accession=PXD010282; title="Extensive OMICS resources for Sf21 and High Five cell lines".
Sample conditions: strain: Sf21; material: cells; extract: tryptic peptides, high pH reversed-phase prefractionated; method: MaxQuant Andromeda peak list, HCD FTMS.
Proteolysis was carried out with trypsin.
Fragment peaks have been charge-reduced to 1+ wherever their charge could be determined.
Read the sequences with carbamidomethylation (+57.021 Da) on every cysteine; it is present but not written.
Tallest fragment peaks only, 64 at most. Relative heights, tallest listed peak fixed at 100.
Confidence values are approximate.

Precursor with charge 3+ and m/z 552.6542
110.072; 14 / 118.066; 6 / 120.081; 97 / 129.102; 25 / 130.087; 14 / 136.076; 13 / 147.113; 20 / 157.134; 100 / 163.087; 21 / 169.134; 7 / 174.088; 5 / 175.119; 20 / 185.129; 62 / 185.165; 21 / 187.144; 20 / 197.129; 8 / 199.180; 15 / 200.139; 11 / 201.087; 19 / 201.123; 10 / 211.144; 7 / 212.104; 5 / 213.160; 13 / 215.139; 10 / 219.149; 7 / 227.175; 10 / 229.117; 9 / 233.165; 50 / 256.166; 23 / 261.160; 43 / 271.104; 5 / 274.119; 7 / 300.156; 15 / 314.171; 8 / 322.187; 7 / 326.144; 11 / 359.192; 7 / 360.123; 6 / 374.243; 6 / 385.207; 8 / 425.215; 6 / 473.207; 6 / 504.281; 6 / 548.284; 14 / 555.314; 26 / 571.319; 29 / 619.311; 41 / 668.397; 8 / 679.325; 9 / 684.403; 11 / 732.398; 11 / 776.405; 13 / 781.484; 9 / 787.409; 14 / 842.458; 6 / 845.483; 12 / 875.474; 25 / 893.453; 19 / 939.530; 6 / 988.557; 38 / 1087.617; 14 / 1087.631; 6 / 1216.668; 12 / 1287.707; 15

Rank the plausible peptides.
ALALAEVIVNRFPDK
Estimated probability: 99%

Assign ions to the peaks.
m/z 157.134: a2
m/z 120.081: imm. F
m/z 185.129: b2
m/z 988.557: y8
m/z 875.474: y7
m/z 129.102: y1-H2O
m/z 256.166: b3
m/z 185.165: internal VI-CO
m/z 147.113: y1
m/z 201.087: internal AE
m/z 1287.707: y11
m/z 300.156: internal AEV
m/z 130.087: y1-NH3
m/z 776.405: y6
m/z 213.160: internal VI
m/z 1216.668: y10
m/z 201.123: internal EV-CO
m/z 781.484: b8
m/z 229.117: internal EV
m/z 668.397: b7
m/z 385.207: internal ALAE
m/z 314.171: internal LAE
m/z 359.192: y3
m/z 1087.631: y9

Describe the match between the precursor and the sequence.
A theoretical m/z of 552.6542 puts the error at +0.1 ppm.